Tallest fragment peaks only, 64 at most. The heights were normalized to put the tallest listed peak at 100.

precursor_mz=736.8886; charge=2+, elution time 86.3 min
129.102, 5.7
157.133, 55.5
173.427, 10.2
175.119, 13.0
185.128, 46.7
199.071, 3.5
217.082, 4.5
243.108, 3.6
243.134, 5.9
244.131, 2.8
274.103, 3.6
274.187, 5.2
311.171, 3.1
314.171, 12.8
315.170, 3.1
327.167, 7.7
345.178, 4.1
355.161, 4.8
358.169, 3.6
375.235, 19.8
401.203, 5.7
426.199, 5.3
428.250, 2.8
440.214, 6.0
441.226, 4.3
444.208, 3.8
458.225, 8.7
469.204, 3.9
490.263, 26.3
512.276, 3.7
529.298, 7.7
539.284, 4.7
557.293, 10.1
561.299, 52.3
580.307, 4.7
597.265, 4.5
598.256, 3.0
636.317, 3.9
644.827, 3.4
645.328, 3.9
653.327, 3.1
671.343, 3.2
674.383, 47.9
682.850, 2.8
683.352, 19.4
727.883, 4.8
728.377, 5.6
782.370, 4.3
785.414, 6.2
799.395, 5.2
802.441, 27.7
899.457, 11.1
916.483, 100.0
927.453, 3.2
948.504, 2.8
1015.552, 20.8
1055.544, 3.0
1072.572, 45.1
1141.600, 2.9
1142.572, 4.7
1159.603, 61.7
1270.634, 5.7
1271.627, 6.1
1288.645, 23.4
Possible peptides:
1. ALESGVNQLADTVR, very strong
Elemental formula: C61H105N19O23 | Calculated mass: 1471.7631 Da | Matched intensity: 87% | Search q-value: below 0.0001 | Protein match: Chaperonin GroEL (groL, A0A3E2VRF1) | Protein positions: 14-27 | Protein's organism: Enterocloster citroniae | Neutral mass: 1471.763 Da | Residues whose order the peaks leave open: A1-L2
Interpreted peaks: y1 at 175.119; y2 at 274.187; y3 at 375.235; y4 at 490.263; y5 at 561.299; y6 at 674.383; y7 at 802.441; y8 at 916.483; y9 at 1015.552; y10 at 1072.572; y11 at 1159.603; y11^2+ at 580.307; y12 at 1288.645; y12^2+ at 644.827; b2 at 185.128; b3 at 314.171; b4 at 401.203; b5 at 458.225; b6 at 557.293; b8 at 799.395; y7-NH3 at 785.414; y8-NH3 at 899.457; y10-NH3 at 1055.544; y11-H2O at 1141.600; y11-NH3 at 1142.572; y12-H2O at 1270.634; y12-NH3 at 1271.627; y12-NH3^2+ at 636.317; b5-H2O at 440.214; b6-H2O at 539.284; b7-H2O at 653.327; b8-NH3 at 782.370; a2 at 157.133; a6 at 529.298; parent-H2O^2+ at 727.883; parent-NH3^2+ at 728.377; internal ES-H2O at 199.071; internal ES at 217.082; internal NQ at 243.108; internal LE at 243.134; internal SGV at 244.131; internal ESG at 274.103; internal SGVN at 358.169; y12^2+ isotope at 645.328

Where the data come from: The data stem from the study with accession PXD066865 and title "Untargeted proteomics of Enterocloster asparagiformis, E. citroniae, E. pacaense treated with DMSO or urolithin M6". Sample conditions: material: cell lysate; treatment: vehicle (DMSO); time: 4 h. Protease for the digest: trypsin. Mass spectrometer: Orbitrap Fusion.